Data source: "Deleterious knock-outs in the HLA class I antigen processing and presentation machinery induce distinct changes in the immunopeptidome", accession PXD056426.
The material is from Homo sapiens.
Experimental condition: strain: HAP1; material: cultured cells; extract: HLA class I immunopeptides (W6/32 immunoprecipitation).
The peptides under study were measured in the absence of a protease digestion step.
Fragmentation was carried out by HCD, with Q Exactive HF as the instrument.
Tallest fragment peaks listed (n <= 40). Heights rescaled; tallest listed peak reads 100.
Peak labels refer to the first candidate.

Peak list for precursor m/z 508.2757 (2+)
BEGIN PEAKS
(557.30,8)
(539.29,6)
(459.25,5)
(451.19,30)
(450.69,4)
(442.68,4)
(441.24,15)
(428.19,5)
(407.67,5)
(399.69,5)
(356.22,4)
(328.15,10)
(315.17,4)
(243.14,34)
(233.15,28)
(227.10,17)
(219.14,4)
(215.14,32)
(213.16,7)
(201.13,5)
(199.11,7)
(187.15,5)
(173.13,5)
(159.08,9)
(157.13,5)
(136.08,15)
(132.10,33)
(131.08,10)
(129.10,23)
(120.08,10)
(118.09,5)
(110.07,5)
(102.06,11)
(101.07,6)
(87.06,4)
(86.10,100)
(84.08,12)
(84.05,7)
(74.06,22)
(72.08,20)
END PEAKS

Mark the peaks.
[(132.10, "y1+"), (233.15, "y2+"), (459.25, "y4+"), (243.14, "b2+"), (356.22, "b3+"), (557.30, "b5+"), (441.24, "y4-H2O+"), (539.29, "b5-H2O+"), (215.14, "a2+"), (173.13, "internal-IS-CO"), (199.11, "internal-PE-CO"), (201.13, "internal-IS"), (227.10, "internal-PE"), (315.17, "internal-ISN"), (328.15, "internal-PET"), (428.19, "internal-SNPE"), (74.06, "Imm-T"), (84.05, "Imm-E-H2O"), (86.10, "Imm-L/I"), (87.06, "Imm-N"), (102.06, "Imm-E")]

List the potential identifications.
#1 LEISNPETL | near certain

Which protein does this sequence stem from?
Disabled homolog 2-interacting protein (DAB2IP, Q5VWQ8), residues 593 to 601.

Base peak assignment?
m/z 86.10 corresponds to Imm-L/I, i.e. the immonium ion of leucine or isoleucine.

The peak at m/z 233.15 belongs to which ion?
The peak at m/z 233.15 is the ion y2+, which here means the last 2 residues (TL), charge 1+.

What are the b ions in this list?
b2, b3 and b5.